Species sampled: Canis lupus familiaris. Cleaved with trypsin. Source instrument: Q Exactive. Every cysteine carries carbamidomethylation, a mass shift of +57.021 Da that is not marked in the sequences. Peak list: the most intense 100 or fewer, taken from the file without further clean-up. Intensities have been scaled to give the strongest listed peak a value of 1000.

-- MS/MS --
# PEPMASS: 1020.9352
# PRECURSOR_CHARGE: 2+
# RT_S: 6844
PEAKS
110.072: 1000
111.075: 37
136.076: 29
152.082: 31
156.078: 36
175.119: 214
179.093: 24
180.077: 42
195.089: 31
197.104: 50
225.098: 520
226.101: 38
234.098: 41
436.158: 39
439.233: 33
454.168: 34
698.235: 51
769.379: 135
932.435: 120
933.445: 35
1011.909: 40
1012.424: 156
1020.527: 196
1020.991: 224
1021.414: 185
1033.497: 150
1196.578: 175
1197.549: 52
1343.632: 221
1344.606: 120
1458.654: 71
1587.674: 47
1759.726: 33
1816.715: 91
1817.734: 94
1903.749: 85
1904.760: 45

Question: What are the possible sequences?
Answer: HSGGDEDFYTYGSSVTYR - 0.99

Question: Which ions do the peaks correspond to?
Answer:
110.072 imm H
111.075 imm H isotope
136.076 imm Y
175.119 y1
197.104 a2
225.098 b2
226.101 b2 isotope
436.158 b5-H2O
439.233 y3
454.168 b5
698.235 b7
769.379 y7
932.435 y8
933.445 y8 isotope
1011.909 precursor-H2O²⁺
1012.424 precursor-NH3²⁺
1033.497 y9
1196.578 y10
1343.632 y11
1458.654 y12
1587.674 y13
1759.726 y15

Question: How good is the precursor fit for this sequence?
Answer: +3.0 ppm, based on a calculated m/z of 1020.9321.

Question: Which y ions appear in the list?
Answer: y1, y3, y7, y8, y9, y10, y11, y12, y13 and y15.

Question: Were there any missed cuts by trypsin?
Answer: The peptide contains none.

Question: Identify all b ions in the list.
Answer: b2, b5 and b7.